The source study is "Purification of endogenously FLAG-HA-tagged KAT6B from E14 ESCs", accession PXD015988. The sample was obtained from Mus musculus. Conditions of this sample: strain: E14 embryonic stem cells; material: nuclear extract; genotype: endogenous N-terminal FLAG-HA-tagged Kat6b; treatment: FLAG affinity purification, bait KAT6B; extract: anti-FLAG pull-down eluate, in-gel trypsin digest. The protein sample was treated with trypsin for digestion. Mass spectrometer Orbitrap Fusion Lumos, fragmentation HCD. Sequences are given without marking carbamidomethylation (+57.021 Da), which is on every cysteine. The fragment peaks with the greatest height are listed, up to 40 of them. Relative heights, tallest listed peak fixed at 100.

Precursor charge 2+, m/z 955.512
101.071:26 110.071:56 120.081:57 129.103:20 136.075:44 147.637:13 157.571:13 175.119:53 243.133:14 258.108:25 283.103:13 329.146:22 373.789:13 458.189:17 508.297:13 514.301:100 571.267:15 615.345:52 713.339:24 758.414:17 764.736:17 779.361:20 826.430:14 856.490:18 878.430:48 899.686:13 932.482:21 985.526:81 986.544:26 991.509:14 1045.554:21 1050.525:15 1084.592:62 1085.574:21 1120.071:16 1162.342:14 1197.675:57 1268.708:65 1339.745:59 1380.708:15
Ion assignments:
175.12: y1
514.30: y4
615.35: y5
856.49: y7
985.53: y8
1084.59: y9
1197.68: y10
1268.71: y11
1339.75: y12
329.15: b3
458.19: b4
571.27: b5
713.34: b7
826.43: b8
243.13: internal EI
258.11: internal EQ
101.07: imm. Q
Peptide: AEQEIAALVEQLTPIER
ID confidence: near certain
Other possibilities: none found
PTMs: none
Chemical formula: C83H140N22O29
Calculated mass: 1909.0157 Da
Share of listed intensity explained: 58%
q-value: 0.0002
Residues the ladder does not order: A1-Q3, Q11-L12, P14-E16